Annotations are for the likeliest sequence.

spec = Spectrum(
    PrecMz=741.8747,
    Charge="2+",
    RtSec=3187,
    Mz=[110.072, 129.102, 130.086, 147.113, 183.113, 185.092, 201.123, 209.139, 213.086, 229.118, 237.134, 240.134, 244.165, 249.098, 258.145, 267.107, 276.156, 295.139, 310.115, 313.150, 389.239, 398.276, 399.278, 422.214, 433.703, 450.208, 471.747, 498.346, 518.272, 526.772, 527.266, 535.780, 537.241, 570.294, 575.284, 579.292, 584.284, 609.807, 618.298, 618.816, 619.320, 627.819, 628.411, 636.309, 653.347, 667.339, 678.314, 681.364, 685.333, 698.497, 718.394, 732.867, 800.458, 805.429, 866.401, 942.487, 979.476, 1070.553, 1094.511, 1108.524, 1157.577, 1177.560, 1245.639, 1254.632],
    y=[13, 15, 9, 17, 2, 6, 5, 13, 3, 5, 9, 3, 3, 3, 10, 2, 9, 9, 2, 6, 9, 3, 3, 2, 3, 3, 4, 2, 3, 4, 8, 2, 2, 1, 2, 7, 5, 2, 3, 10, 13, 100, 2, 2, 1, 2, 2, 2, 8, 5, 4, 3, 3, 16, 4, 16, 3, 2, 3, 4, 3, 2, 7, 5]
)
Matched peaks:
627.819: y11(2+)
147.113: y1
942.487: y8
805.429: y7
129.102: y1-18
619.320: y11-18(2+)+i
110.072: immonium H
618.816: y11-18(2+)
258.145: y2-18
295.139: internal PSQ-18
389.239: y3
276.156: y2
130.086: y1-17
527.266: y9-17(2+)
685.333: y12(2+)
579.292: y10(2+)
185.092: internal PS
313.150: internal PSQ
1254.632: y11
201.123: a2
229.118: b2
471.747: y8(2+)
526.772: y9-18(2+)
718.394: y6
1094.511: b10
1157.577: y10
450.208: internal PSQH
213.086: internal DP
732.867: prec-18(2+)
537.241: internal PSQHS
678.314: b6
1070.553: y9
636.309: internal PSQHSV
535.780: y9(2+)
ID: IDPSQHSVTELEK
Confidence: 99%
Modified residues: none; Formula: C63H103N17O24; Bonds covered: 10 of 12; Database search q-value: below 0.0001; Protein's organism: Nematostella vectensis; Order not shown by the fragments: V8-E10

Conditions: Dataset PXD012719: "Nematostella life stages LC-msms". organism=Nematostella vectensis. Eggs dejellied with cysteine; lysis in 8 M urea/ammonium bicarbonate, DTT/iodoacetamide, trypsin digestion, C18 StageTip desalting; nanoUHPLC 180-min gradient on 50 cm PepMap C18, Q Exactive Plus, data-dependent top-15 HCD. Digestion of the proteins employed trypsin. The fragments were produced by HCD.